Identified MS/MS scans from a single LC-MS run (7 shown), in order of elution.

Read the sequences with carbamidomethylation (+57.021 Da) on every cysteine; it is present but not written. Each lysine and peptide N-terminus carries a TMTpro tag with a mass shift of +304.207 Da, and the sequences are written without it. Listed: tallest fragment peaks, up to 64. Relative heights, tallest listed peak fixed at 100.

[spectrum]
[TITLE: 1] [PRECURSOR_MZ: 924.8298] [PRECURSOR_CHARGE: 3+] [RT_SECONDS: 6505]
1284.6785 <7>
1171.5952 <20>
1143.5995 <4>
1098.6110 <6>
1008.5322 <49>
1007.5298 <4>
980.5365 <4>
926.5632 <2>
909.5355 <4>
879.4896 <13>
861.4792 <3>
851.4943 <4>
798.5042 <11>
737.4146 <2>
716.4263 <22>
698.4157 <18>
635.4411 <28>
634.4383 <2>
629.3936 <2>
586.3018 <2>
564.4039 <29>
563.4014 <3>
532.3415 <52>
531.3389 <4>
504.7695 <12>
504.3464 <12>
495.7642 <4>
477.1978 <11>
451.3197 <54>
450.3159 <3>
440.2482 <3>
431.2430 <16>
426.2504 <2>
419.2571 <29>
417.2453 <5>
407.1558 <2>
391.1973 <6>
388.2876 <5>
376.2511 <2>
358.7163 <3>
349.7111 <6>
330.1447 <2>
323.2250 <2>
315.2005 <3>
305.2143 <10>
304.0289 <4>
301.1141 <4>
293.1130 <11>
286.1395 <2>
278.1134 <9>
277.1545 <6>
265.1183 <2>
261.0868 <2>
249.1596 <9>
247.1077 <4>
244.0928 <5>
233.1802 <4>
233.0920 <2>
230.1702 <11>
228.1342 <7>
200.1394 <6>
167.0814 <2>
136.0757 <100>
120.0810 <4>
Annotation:
451.3197 y1 +K
564.4039 y2 +L
635.4411 y3 +A
798.5042 y4 +Y
926.5632 y5 +Q
1098.6110 y7 +GD
419.2571 b1 +N
532.3415 b2 +L
629.3936 b3 +P
716.4263 b4 +S
879.4896 b5 +Y
1008.5322 b6 +E
1171.5952 b7 +Y
1284.6785 b8 +L
909.5355 y5-NH3
698.4157 b4-H2O
861.4792 b5-H2O
504.3464 a2
851.4943 a5
980.5365 a6
1143.5995 a7
200.1394 internal NL-CO
228.1342 internal NL
244.0928 internal DQ
249.1596 internal YL-CO
265.1183 internal YE-CO
277.1545 internal YL
278.1134 internal YN
286.1395 internal LGD
293.1130 internal YE
301.1141 internal GDQ
391.1973 internal LYN
407.1558 internal DQY
477.1978 internal PSYE
136.0757 Y immonium
305.2143 tag ion
Call: NLPSYEYLYNLGDQYALK
Chance of being right: 99%
Formula: C117[13C]14H196N24[15N]4O37

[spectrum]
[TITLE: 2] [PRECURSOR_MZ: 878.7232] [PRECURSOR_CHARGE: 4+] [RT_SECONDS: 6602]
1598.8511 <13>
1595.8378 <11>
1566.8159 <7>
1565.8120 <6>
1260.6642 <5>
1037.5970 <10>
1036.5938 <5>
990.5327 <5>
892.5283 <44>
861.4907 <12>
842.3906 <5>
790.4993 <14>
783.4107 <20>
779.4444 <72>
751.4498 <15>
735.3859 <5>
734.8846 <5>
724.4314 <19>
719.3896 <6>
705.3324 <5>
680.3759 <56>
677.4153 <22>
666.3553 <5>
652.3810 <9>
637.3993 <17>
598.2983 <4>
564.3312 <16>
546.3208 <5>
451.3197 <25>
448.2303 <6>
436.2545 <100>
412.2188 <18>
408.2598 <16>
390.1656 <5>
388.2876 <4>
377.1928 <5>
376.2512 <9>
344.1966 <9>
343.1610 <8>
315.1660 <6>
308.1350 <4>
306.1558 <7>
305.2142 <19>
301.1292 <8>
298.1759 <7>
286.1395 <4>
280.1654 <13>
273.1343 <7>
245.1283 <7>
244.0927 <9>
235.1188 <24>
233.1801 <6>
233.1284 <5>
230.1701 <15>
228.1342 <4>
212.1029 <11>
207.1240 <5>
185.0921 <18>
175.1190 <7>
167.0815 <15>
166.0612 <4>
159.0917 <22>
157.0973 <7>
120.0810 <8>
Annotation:
451.3197 y1 +K
637.3993 y2 +W
724.4314 y3 +S
861.4907 y4 +H
990.5327 y5 +E
1260.6642 y8 +AAQ
666.3553 y9++ +A
734.8846 y10++ +H
1565.8120 y11 +P
783.4107 y11++
436.2545 b1 +M
680.3759 b3 +PF
779.4444 b4 +V
892.5283 b5 +I
408.2598 a1
652.3810 a3
751.4498 a4
157.0973 internal PS-CO
167.0815 internal PS-H2O
185.0921 internal PS
207.1240 internal PH-CO
228.1342 internal IN
235.1188 internal PH
244.0927 internal GGE
245.1283 internal PF
273.1343 internal NW-CO
280.1654 internal IPS-H2O
286.1395 internal GEV
298.1759 internal IPS
301.1292 internal NW
306.1558 internal PHA
315.1660 internal SIN
343.1610 internal GGEV
344.1966 internal PFV
377.1928 internal PHAA
412.2188 internal PSIN
448.2303 internal PHAAA
598.2983 internal PSINW
120.0810 F immonium
159.0917 W immonium
305.2142 tag ion
735.3859 y10++ isotope
1566.8159 y11 isotope
Call: MPFVIPSINWGGEVIPHAAAQEHSWK as its M+2 isotope
Chance of being right: 98%
Formula: C151[13C]14H247N37[15N]4O41S

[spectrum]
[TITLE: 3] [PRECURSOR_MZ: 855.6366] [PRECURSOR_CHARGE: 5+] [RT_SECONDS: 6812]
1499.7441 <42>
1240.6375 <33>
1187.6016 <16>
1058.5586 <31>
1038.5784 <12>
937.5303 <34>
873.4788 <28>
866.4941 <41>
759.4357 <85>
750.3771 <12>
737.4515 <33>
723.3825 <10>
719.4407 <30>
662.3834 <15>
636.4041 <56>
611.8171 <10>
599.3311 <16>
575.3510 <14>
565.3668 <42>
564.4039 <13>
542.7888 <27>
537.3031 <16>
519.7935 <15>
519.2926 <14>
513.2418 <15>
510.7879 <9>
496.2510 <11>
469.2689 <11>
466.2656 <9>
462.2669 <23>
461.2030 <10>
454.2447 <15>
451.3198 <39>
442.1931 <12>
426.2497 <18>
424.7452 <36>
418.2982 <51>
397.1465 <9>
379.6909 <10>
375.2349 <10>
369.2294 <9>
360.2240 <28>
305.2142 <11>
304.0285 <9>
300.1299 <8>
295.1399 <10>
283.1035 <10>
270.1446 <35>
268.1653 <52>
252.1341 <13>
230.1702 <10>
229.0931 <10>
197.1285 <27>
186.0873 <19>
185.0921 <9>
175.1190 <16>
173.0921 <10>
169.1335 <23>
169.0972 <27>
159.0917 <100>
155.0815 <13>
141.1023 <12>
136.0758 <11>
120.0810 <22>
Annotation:
175.1190 y1 +R
375.2349 y3 +SI
462.2669 y4 +S
575.3510 y5 +L
662.3834 y6 +S
759.4357 y7 +P
873.4788 y8 +N
1058.5586 y10 +GQ
1187.6016 y11 +E
1499.7441 y14 +PSQ
750.3771 y14++
418.2982 b1 +L
565.3668 b2 +F
636.4041 b3 +A
737.4515 b4 +T
866.4941 b5 +E
937.5303 b6 +A
1038.5784 b7 +T
1240.6375 b9 +SD
719.4407 b4-H2O
141.1023 internal PA-CO
155.0815 internal AT-H2O
169.0972 internal PA
169.1335 internal VP-CO
173.0921 internal AT
185.0921 internal PS
186.0873 internal NA
197.1285 internal VP
229.0931 internal NN
252.1341 internal PAT-H2O
268.1653 internal VPA
270.1446 internal PAT
300.1299 internal NAN
442.1931 internal PSQE
454.2447 internal PVAW
466.2656 internal PATPV
537.3031 internal PATPVA
120.0810 F immonium
159.0917 W immonium
305.2142 tag ion
Call: LFATEATSDWLNANNVPATPVAWPSQEGQNPSLSSIR as its M+1 isotope
Chance of being right: 95%
Formula: C183[13C]7H291N49[15N]2O61

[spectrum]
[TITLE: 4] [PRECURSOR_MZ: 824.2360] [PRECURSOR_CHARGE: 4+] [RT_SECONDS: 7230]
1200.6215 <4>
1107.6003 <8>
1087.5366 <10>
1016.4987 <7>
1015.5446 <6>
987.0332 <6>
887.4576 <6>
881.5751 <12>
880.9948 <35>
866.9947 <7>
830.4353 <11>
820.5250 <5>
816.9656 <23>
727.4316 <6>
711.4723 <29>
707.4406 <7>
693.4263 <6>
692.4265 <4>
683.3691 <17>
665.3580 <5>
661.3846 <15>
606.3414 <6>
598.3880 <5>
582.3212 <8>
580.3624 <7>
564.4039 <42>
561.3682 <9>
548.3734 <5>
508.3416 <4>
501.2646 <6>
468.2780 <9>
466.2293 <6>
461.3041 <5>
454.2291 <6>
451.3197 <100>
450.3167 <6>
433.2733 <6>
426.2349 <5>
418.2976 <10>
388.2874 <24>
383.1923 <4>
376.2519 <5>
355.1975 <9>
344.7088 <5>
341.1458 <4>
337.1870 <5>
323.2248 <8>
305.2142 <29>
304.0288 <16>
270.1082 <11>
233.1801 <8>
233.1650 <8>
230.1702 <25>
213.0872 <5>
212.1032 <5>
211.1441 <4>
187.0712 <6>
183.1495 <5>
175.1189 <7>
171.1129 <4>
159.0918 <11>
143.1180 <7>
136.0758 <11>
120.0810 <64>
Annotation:
451.3197 y1 +K
564.4039 y2 +L
711.4723 y3 +F
881.5751 y5 +GI
468.2780 b1 +Y
582.3212 b2 +N
683.3691 b3 +T
830.4353 b4 +F
887.4576 b5 +G
1016.4987 b6 +E
1087.5366 b7 +A
1200.6215 b8 +L
816.9656 b9++ +K
880.9948 b10++ +Q
987.0332 b12++ +PD
1015.5446 b13++ +G
1107.6003 b15++ +IA
665.3580 b3-H2O
143.1180 internal GI-CO
171.1129 internal GI
187.0712 internal GE
213.0872 internal PD
270.1082 internal PDG
341.1458 internal QPD
383.1923 internal PDGI
454.2291 internal PDGIA
561.3682 internal KQ
120.0810 F immonium
136.0758 Y immonium
305.2142 tag ion
Call: YNTFGEALKQPDGIAVVGIFLK as its M+1 isotope
Chance of being right: 99%
Formula: C136[13C]21H249N29[15N]6O40

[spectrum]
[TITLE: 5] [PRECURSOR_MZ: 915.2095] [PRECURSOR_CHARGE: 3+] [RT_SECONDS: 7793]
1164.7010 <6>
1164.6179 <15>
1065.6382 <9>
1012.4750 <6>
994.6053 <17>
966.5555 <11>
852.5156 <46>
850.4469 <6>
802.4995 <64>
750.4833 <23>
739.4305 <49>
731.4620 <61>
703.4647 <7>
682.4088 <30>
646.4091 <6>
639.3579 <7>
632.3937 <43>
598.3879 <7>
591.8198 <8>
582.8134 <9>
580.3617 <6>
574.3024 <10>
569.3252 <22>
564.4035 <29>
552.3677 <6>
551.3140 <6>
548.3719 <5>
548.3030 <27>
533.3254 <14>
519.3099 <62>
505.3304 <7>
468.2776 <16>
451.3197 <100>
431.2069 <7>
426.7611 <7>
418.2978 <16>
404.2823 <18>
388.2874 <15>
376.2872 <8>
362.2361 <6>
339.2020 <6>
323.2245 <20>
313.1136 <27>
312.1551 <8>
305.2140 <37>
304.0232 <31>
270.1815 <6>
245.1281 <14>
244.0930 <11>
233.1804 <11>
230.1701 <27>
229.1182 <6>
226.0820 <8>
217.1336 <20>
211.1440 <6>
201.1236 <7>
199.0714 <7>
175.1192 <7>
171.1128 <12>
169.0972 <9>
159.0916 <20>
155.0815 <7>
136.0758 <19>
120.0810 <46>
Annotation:
451.3197 y1 +K
564.4035 y2 +L
750.4833 y3 +W
994.6053 y5 +PF
1065.6382 y6 +A
533.3254 y6++
1164.7010 y7 +V
468.2776 b1 +Y
569.3252 b2 +T
682.4088 b3 +I
739.4305 b4 +G
852.5156 b5 +L
966.5555 b6 +N
551.3140 b2-H2O
1164.6179 b8-H2O
169.0972 internal AP
171.1128 internal IG
201.1236 internal SL
217.1336 internal PF-CO
226.0820 internal NE-H2O
244.0930 internal NE
245.1281 internal PF
270.1815 internal GIV
431.2069 internal PFW
120.0810 F immonium
136.0758 Y immonium
159.0916 W immonium
305.2140 tag ion
Call: YTIGLNESLLGIVAPFWLK as its M+1 isotope
Chance of being right: 99%
Formula: C120[13C]14H210N24[15N]4O32

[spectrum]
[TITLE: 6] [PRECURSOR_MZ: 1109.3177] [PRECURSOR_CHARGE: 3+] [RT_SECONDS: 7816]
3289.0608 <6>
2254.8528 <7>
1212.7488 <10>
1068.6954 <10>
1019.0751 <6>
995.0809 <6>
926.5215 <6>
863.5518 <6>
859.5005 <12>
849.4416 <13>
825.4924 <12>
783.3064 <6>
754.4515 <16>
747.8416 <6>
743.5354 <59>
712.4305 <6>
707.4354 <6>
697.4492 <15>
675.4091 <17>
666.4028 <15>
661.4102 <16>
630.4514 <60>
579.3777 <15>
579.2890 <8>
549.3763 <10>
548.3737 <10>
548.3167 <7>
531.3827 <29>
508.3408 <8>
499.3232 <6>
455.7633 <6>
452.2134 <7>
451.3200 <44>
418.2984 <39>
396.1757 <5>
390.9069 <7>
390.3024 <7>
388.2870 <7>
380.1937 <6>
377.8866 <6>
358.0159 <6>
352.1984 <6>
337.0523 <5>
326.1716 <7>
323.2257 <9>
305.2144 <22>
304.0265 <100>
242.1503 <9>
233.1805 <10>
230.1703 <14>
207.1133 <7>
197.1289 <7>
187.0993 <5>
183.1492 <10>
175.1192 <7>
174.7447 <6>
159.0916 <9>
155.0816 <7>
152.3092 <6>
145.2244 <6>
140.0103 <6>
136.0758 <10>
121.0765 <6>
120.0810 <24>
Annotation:
451.3200 y1 +K
579.3777 y2 +Q
707.4354 y3 +Q
418.2984 b1 +L
531.3827 b2 +L
630.4514 b3 +V
743.5354 b4 +I
1068.6954 b7 +PID
1212.7488 b9 +GS
675.4091 b10++ +H
1019.0751 b16++
666.4028 b10-H2O++
859.5005 b13-H2O++
390.3024 a1
242.1503 internal IQ
326.1716 internal PID
159.0916 W immonium
305.2144 tag ion
Call: LLVIPIDGSHWLSMLGVIQQLQQK as its M+1 isotope
Chance of being right: 90%
Formula: C141[13C]14H256N34[15N]4O39S

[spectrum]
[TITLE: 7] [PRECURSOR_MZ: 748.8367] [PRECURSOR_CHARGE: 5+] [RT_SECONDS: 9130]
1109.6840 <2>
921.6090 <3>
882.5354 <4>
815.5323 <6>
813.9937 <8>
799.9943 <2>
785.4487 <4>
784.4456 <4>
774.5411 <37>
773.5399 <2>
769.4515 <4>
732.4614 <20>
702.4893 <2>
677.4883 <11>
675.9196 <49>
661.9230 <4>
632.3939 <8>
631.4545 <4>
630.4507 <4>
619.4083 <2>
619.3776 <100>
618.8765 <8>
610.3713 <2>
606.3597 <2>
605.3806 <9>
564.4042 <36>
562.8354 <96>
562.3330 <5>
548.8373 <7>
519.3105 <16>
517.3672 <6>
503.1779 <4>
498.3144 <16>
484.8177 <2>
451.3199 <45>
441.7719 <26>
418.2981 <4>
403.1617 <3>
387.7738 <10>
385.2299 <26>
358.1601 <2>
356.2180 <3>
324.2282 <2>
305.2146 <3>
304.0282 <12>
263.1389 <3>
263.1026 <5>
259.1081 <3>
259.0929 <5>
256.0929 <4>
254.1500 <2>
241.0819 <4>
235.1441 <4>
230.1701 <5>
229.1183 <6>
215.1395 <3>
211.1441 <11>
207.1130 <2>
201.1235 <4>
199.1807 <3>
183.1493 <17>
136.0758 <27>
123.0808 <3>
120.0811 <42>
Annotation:
451.3199 y1 +K
564.4042 y2 +L
677.4883 y3 +L
774.5411 y4 +P
387.7738 y4++
921.6090 y5 +F
1109.6840 y7 +TS
519.3105 b2 +VD
632.3939 b3 +I
769.4515 b4 +H
385.2299 b4++
882.5354 b5 +L
441.7719 b5++
498.3144 b6++ +L
562.8354 b7++ +E
619.3776 b8++ +L
675.9196 b9++ +L
732.4614 b10++ +L
813.9937 b11++ +Y
610.3713 b8-H2O++
183.1493 internal PL-CO
201.1235 internal SL
211.1441 internal PL
215.1395 internal LT
229.1183 internal DI
235.1441 internal YV-CO
241.0819 internal EE-H2O
259.0929 internal EE
263.1026 internal FD
263.1389 internal YV
324.2282 internal PLL
356.2180 internal LLE
358.1601 internal VEE
120.0811 F immonium
136.0758 Y immonium
305.2146 tag ion
Call: VDIHLLELLLYVEEFDASLLTSFPLLK as its M+1 isotope
Chance of being right: 99%
Formula: C166[13C]14H286N32[15N]4O48

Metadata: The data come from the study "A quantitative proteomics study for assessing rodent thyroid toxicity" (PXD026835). Sample source (organism): Rattus norvegicus. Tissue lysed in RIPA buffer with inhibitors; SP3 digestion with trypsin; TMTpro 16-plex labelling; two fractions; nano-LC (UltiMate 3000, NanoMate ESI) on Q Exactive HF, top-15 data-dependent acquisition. Recorded for this sample: strain: Wistar (RjHan:WI), male; material: liver; fraction: 1. Proteolysis: trypsin. Recorded with HCD fragmentation (instrument: Q Exactive HF).